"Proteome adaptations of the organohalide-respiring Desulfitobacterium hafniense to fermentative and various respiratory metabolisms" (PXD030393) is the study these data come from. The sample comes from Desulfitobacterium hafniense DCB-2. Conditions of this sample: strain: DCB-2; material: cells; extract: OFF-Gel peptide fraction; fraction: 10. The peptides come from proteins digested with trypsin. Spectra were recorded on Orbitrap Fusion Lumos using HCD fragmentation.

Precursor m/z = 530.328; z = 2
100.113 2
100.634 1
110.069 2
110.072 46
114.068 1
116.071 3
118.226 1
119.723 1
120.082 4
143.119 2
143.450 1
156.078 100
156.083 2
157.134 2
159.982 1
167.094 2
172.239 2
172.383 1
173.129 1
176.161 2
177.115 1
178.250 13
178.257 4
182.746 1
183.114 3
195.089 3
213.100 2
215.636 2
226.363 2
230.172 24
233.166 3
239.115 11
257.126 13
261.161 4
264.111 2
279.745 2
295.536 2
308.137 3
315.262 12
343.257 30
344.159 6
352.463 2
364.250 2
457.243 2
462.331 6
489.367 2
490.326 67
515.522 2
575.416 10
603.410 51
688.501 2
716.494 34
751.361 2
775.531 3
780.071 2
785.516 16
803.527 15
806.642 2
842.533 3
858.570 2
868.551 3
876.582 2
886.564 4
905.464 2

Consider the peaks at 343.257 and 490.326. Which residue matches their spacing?
gap=147.069; residue=phenylalanine (F); residue mass=147.068

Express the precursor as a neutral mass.
The calculation (m/z − 1.00728) × 2 returns 1058.641 Da.

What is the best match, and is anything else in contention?
[TMT6plex]-IFILSTH
Confidence: confident

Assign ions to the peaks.
156.078 y1; 490.326 b2; 603.410 b3; 110.072 imm(H); 716.494 b4; 343.257 b1; 230.172 tag ion; 785.516 b5-H2O; 803.527 b5; 257.126 y2; 315.262 a1; 239.115 y2-H2O; 575.416 a3; 344.159 y3; 462.331 a2; 120.082 imm(F); 886.564 b6-H2O; 261.161 internal-FI; 775.531 a5; 233.166 internal-FI-CO; 688.501 a4; 457.243 y4

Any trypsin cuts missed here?
Zero missed sites.